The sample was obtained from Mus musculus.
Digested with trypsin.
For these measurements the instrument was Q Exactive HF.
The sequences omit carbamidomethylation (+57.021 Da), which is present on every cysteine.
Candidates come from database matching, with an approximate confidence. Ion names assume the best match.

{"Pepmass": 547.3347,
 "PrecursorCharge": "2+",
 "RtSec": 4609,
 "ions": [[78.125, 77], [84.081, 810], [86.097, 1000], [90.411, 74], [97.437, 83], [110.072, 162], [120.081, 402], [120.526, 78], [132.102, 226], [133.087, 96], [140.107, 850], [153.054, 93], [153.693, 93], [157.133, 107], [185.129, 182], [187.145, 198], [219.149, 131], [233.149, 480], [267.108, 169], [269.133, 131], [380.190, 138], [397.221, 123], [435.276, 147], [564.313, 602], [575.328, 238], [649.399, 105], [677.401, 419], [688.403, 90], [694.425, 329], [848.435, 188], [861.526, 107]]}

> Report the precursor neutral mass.
Subtract 1.00728 from the m/z and multiply the result by 2: 1092.655 Da.

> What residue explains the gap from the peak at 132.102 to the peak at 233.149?
Between the peaks lies a gap of 101.047, matching threonine (T), for which the residue mass is 101.048.

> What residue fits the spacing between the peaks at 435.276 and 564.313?
Difference 129.037, in line with glutamate (E) (residue mass 129.043).

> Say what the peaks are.
y1 +L (132.10), y2 +T (233.15), b2 +LA (185.13), b4 +LH (435.28), b5 +E (564.31), b6 +L (677.40), b7 +K(prop) (861.53), a2 (157.13), int. HE (267.11), immonium L/I (86.10), immonium H (110.07)

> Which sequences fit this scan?
LALHELK(prop)TL, 90%

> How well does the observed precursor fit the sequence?
The error is +0.5 ppm relative to the theoretical m/z of 547.3344.

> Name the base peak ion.
m/z 86.097 is identified as immonium L/I, representing the immonium ion of leucine or isoleucine.